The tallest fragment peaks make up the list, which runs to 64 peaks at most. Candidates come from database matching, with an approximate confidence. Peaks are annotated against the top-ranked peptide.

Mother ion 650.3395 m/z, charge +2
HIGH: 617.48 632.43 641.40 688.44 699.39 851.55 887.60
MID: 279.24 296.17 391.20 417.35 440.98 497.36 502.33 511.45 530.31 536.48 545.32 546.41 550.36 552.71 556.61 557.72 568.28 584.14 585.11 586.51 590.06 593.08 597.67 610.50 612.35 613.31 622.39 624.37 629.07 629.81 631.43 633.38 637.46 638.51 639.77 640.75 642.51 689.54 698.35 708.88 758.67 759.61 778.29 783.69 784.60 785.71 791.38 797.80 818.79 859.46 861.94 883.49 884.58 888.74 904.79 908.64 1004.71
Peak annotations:
y3 +LER 417.35
y4 +L 530.31
y5 +T 631.43
y6 +G 688.44
y7 +Y 851.55
y8 +G 908.64
y9^2+ +L 511.45
b2 +YD 279.24
b5 +LGY 612.35
b8 +GTL 883.49
precursor-H2O^2+ 641.40
b5 13C 613.31
y6 13C 689.54
Best hit: YDLGYGTLLER (good)
Monoisotopic mass: 1298.6507 Da
Error: +10.6 ppm
Bond coverage: 7 of 10
Source protein: Plasminogen receptor (KT) (PLGRKT, Q9HBL7)
Residues: 95-105
Residues the ladder does not order: Y1-D2, L9-R11

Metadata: Species: Homo sapiens. Sample conditions: material: neurons. Proteolysis: trypsin. Which instrument and fragmentation? LTQ Orbitrap Velos and CID. Low-resolution MS/MS; allow 0.5 m/z on fragment masses.